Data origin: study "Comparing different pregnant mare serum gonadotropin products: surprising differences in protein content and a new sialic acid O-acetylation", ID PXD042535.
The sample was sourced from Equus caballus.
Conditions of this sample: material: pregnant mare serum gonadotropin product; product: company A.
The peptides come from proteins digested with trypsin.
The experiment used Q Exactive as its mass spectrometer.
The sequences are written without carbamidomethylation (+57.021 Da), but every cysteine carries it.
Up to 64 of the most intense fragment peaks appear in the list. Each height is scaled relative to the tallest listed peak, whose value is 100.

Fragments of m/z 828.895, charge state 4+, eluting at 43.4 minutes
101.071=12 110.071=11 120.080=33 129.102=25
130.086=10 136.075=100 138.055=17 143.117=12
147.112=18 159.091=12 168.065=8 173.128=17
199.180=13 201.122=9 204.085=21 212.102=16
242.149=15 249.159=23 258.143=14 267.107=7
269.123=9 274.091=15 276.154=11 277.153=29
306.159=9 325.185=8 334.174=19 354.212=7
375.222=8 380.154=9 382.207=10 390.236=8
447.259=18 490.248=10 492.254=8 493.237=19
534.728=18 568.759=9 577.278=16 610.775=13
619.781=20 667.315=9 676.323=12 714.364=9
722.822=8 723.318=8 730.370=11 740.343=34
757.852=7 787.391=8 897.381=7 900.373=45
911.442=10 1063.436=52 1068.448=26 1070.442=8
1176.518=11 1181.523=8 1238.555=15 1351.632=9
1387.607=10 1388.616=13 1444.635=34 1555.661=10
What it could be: {"SLGPHSCSANGLGLYLIQGPNLYCYSDVEK": "99%"}
Mods: only the fixed ones
Formula: C145H222N38O47S2
Matched intensity: 77%
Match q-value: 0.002
Residues whose order the peaks leave open: S1-L2, P4-H5, S6-A9, N10-G11, L16-Q18, P20-N21
Assigned peaks:
101.071	imm(Q)
110.071	imm(H)
129.102	y(1)-H2O
130.086	y(1)-NH3
136.075	imm(Y)
147.112	y(1)
173.128	a(2)
201.122	b(2)
212.102	int(PN)
242.149	int(IQ)
249.159	int(LY-CO)
258.143	b(3)
269.123	int(GPN)
276.154	y(2)
277.153	int(LY)
325.185	int(PNL)
334.174	int(GLY)
375.222	y(3)
382.207	int(GPNL)
390.236	int(LYL)
447.259	int(LGLY)
490.248	y(4)
492.254	b(5)
534.728	b(11)++
577.278	y(5)
610.775	b(13)-H2O++
619.781	b(13)++
667.315	b(14)-H2O++
676.323	b(14)++
722.822	y(12)++
723.318	y(6)-NH3
740.343	y(6)
757.852	b(15)++
897.381	b(9)
900.373	y(7)
1063.436	y(8)
1068.448	b(11)
1176.518	y(9)
1181.523	b(12)
1238.555	b(13)
1351.632	b(14)
1387.607	y(11)
1388.616	y(11) M+1
1444.635	y(12)
1555.661	y(13)-NH3